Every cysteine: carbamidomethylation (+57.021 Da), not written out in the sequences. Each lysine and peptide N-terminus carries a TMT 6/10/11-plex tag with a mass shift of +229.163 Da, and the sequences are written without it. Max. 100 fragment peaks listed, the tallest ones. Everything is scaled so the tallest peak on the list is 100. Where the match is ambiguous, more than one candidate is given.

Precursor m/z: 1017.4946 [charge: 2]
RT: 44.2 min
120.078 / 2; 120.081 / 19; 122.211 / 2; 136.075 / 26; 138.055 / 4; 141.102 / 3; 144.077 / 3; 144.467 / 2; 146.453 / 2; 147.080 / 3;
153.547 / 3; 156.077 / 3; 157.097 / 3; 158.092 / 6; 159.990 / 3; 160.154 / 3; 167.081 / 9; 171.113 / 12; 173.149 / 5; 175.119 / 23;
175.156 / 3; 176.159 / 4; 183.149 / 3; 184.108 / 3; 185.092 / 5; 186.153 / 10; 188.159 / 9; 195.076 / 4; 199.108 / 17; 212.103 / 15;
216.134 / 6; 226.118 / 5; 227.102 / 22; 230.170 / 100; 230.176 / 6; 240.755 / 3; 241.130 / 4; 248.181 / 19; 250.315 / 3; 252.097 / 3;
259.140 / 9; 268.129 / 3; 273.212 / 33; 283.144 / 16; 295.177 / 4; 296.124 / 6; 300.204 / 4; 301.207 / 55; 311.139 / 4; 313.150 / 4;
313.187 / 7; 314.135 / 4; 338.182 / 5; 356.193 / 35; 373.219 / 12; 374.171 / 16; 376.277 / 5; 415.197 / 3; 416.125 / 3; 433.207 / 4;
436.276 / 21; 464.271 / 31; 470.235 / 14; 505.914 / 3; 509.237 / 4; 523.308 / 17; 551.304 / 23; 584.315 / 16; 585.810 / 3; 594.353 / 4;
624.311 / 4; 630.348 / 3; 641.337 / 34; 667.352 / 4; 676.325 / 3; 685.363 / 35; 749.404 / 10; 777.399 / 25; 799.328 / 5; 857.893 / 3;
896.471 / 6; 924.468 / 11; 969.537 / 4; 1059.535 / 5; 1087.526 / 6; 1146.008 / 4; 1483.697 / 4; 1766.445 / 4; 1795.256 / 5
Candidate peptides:
1. AYSPEFYFDTPNPTR (very strong, 99%)
PTMs: only the fixed ones; Elemental formula: C92[13C]4H133N20[15N]O28; Precursor neutral mass: 2032.975 Da; Residues whose order the peaks leave open: P4-E5, F8-D9, P11-N12, P13-T14
Assignments: y1 (175.12) | y3 (373.22) | y5 (584.32) | y6 (685.36) | y12 (1483.70) | b1 (301.21) | b2 (464.27) | b3 (551.30) | b5 (777.40) | b6 (924.47) | b7 (1087.53) | y1-NH3 (158.09) | y2-NH3 (259.14) | y3-NH3 (356.19) | y4-NH3 (470.24) | y6-H2O (667.35) | b4-H2O (630.35) | a1 (273.21) | a2 (436.28) | a3 (523.31) | a5 (749.40) | a6 (896.47) | a7 (1059.54) | internal SP-CO (157.10) | internal SP-H2O (167.08) | internal TP-CO (171.11) | internal PN-CO (184.11) | internal SP (185.09) | internal TP (199.11) | internal PN (212.10) | internal PE (227.10) | internal FY-CO (283.14) | internal SPE-H2O (296.12) | internal FY (311.14) | internal TPN (313.15) | internal SPE (314.14) | internal PEF (374.17) | internal PEFYFD (799.33) | immonium F (120.08) | immonium Y (136.08) | whole tag (230.17)

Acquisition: Organism: Rattus norvegicus. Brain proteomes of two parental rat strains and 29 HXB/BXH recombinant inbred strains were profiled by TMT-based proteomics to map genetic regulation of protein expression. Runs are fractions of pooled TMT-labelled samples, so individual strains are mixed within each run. Conditions of this sample: material: whole brain. The peptides result from digestion with trypsin. Data were collected with HCD fragmentation on Orbitrap Fusion.